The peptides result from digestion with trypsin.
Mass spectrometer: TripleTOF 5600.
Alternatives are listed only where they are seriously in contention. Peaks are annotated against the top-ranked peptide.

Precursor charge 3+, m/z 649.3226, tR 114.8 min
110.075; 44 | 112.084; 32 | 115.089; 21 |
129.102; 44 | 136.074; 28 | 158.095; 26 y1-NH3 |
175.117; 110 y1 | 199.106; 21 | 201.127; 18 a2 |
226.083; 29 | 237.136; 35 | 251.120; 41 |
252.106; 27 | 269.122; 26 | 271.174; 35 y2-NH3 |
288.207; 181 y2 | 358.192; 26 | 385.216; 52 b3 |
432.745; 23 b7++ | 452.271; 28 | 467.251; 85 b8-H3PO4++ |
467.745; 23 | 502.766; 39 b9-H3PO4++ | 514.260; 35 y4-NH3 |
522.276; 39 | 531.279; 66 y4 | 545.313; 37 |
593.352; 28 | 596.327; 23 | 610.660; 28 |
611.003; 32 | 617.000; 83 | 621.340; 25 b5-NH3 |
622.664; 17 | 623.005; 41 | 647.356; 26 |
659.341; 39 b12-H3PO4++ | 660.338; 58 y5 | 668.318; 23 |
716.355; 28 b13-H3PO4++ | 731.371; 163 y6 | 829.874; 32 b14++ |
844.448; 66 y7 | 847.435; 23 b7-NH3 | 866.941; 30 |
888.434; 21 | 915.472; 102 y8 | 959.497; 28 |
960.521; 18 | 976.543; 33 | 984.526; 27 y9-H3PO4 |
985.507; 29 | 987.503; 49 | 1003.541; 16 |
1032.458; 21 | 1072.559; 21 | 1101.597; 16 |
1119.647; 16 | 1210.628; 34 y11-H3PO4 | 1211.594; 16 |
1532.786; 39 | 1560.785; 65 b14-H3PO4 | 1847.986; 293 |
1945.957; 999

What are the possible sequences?
VERPRPES(ph)AIAENEIR (very strong, 99%)

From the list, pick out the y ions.
y1, y2, y4, y5, y6, y7 and y8.

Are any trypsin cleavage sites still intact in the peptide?
Count: 0.

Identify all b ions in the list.
b3, b7 and b14.

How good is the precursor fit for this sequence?
Theoretical m/z = 649.3212, thus error = +2.1 ppm.